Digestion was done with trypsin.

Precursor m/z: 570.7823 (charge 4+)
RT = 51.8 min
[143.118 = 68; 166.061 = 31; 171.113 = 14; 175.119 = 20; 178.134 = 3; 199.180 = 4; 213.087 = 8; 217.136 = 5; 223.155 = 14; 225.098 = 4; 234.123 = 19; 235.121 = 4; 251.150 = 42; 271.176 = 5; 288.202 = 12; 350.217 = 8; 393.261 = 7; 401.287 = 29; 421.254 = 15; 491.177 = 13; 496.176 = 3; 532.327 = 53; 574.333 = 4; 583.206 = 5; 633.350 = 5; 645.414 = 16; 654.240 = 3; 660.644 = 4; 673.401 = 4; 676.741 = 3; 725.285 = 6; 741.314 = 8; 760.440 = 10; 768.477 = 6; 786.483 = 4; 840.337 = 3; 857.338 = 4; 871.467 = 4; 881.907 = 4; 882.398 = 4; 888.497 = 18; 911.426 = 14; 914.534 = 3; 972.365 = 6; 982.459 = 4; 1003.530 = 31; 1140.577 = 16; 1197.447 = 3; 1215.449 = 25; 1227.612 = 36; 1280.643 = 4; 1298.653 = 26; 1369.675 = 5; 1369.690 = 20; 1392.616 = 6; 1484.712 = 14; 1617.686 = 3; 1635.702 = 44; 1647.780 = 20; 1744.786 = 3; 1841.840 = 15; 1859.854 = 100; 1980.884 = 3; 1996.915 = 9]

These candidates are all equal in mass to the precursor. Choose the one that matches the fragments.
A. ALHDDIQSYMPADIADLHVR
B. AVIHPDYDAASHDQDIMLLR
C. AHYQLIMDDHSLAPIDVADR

AVIHPDYDAASHDQDIMLLR, candidate B. Tally of matched b and y ions: 1 for A, 23 for B and 1 for C.

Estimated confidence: very high
Annotated peaks: a2 = 143.12; b2 = 171.11; y1 = 175.12; internal PD = 213.09; internal IH-CO = 223.16; internal SH = 225.10; internal HP = 235.12; internal IH = 251.15; y2-NH3 = 271.18; y2 = 288.20; internal VIH = 350.22; a4 = 393.26; y3 = 401.29; b4 = 421.25; internal PDYD = 491.18; internal HDQD = 496.18; y4 = 532.33; y5 = 645.41; y6 = 760.44; y7-NH3 = 871.47; y15 2+ = 881.91; y7 = 888.50; b8 = 911.43; b9 = 982.46; y8 = 1003.53; y9 = 1140.58; y10 = 1227.61; y11-H2O = 1280.64; y11 = 1298.65; y12 = 1369.69; b13 = 1392.62; y13 = 1484.71; b15-H2O = 1617.69; b15 = 1635.70; y14 = 1647.78; y15-H2O = 1744.79; y16-H2O = 1841.84; y16 = 1859.85; y17 = 1996.92